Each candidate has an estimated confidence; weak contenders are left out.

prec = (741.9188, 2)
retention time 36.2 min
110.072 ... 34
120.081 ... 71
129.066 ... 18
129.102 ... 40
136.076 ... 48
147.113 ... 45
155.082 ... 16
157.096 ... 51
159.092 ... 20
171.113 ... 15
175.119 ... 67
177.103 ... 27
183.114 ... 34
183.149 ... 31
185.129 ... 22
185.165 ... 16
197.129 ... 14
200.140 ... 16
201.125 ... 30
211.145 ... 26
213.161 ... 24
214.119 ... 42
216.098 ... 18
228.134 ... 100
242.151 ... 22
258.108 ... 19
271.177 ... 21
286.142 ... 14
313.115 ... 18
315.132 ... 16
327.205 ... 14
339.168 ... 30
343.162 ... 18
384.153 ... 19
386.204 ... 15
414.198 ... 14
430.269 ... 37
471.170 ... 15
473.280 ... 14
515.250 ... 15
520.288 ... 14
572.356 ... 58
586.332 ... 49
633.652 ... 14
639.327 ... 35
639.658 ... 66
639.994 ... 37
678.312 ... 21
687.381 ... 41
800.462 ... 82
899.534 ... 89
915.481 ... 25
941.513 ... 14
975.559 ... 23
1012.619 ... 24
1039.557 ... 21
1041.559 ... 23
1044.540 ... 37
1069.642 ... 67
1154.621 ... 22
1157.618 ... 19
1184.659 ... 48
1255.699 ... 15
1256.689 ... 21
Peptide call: VGAADGLVLDVLGQR - 99%
PTMs: none; Molecular formula: C64H111N19O21; Monoisotopic mass: 1481.8202 Da; Error: +1.9 ppm; Share of listed intensity explained: 40%; Backbone bonds with an ion: 11 of 14; Protein: E3 ubiquitin-protein ligase RNF217 (RNF217, Q8TC41); Position in protein: 139-153; Neutral mass: 1481.823 Da; Residues the ladder does not order: V1-G2, L12-Q14
Fragment ions: 129.102 is a_2; 157.096 is b_2; 175.119 is y_1; 200.140 is a_3; 228.134 is b_3; 258.108 is internal-AAD; 286.142 is internal-DGL; 315.132 is internal-GAAD; 386.204 is a_5; 414.198 is b_5; 473.280 is y_4; 572.356 is y_5; 687.381 is y_6; 800.462 is y_7; 899.534 is y_8; 1012.619 is y_9; 1069.642 is y_10; 1184.659 is y_11; 1255.699 is y_12

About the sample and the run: Source species: Homo sapiens. Experimental condition: strain: U2OS; material: cells; genotype: TMEM55B wild type-GFP expression (adenovirus); treatment: sodium arsenite; dose: 300 µM; time: 2 h; extract: GFP pull-down, gel band, chymotrypsin digest. Run on Orbitrap Fusion Lumos, fragmented with HCD.